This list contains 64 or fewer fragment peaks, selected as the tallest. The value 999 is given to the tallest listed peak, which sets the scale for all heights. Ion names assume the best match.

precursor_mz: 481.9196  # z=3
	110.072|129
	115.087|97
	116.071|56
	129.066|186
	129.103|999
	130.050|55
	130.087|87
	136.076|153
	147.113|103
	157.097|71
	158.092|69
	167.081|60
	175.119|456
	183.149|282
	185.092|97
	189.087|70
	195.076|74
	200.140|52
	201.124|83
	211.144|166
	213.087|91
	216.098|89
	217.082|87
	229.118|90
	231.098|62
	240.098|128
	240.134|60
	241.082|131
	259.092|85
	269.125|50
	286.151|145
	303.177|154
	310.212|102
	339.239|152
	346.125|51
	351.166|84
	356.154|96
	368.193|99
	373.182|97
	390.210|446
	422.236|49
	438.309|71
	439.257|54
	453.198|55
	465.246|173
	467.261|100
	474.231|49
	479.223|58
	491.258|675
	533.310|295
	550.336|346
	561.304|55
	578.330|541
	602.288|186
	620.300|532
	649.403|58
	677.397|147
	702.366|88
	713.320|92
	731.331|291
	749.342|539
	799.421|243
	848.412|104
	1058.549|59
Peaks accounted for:
- 175.119: y1 +R
- 303.177: y2 +Q
- 390.210: y3 +S
- 491.258: y4 +T
- 620.300: y5 +E
- 749.342: y6 +E
- 848.412: y7 +V
- 1058.549: y9 +PI
- 158.092: y1-NH3
- 286.151: y2-NH3
- 373.182: y3-NH3
- 474.231: y4-NH3
- 602.288: y5-H2O
- 731.331: y6-H2O
- 240.098: b2-H2O
- 241.082: b2-NH3
- 368.193: b3-H2O
- 185.092: b3-NH3++
- 465.246: b4-H2O
- 578.330: b5-H2O
- 677.397: b6-H2O
- 183.149: int PI-CO
- 189.087: int TS
- 201.124: int VE-CO
- 211.144: int PI
- 213.087: int ET-H2O
- 216.098: int SQ
- 229.118: int VE
- 231.098: int ET
- 259.092: int EE
- 310.212: int PIV
- 339.239: int KPI
- 438.309: int KPIV
- 439.257: int PIVE
Proposed peptide: EQKPIVEETSQR
Estimated confidence: near certain, 99%
Elemental formula: C60H102N18O23 | Intensity explained: 62% | Bonds covered: 8 of 11 | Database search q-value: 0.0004 | Observed mass: 1442.737 Da | Order not fixed by the main ion series: E1-K3, P4-I5

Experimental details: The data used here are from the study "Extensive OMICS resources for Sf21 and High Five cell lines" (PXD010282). Organisms in this study: Spodoptera frugiperda and Trichoplusia ni. The sample: strain: Sf21; material: cells; extract: tryptic peptides, high pH reversed-phase prefractionated; method: MaxQuant Andromeda peak list, HCD FTMS. Enzyme: trypsin. Multiply charged fragments may be listed at their singly charged m/z, since the data were charge-deconvoluted.